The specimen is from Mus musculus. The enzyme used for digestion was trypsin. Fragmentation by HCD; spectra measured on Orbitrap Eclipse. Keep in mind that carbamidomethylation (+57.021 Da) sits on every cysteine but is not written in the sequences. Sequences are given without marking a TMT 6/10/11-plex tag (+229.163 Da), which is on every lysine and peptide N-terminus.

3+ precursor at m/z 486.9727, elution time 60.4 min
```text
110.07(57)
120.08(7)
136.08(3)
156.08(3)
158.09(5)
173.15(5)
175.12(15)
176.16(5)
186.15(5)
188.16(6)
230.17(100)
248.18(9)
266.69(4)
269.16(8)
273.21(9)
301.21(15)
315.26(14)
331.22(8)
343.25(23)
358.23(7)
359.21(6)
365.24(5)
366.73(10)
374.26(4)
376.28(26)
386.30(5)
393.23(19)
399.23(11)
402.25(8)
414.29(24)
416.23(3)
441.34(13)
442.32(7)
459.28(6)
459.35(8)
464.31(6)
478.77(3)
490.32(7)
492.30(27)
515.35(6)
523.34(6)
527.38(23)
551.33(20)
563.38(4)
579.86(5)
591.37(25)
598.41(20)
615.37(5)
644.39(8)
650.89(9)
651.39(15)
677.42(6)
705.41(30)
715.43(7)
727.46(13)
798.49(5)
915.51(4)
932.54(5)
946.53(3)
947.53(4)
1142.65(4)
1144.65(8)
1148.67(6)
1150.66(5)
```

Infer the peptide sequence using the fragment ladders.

Precursor (3+) at m/z 486.9727: neutral mass 1457.896 Da.

b-ion series, N-terminus onward, starting at 1.007 (a proton):
b1 301.21: +300.20 = A with the terminal +229.16
b2 414.29: +113.08 = L/I
b3 527.38: +113.09 = L/I
b4 598.41: +71.03 = A
b5 727.46: +129.05 = E
b6 798.49: +71.03 = A
Taking water and the last b ion from MH+ leaves 642.40 = a gap that this step does not resolve

These steps get as far as ALLAEA<642.40>, leaving the gaps open. Leu and Ile weigh the same, so both are written L.

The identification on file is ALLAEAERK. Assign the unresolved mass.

ERK(tmt) accounts for the 642.40 gap (calc. 642.402).
Total: 1457.897 Da calculated, 1457.896 Da from the precursor.

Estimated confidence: 0.99
Peaks accounted for: intact tag at 230.17, y2++ at 266.69, a1 at 273.21, b1 at 301.21, y4++ at 366.73, y1 at 376.28, a2 at 386.30, b2 at 414.29, y2-NH3 at 515.35, b3 at 527.38, y8++ at 579.86, b4 at 598.41, y3-NH3 at 644.39, y4-NH3 at 715.43, b5 at 727.46, b6 at 798.49, y6-NH3 at 915.51, y6 at 932.54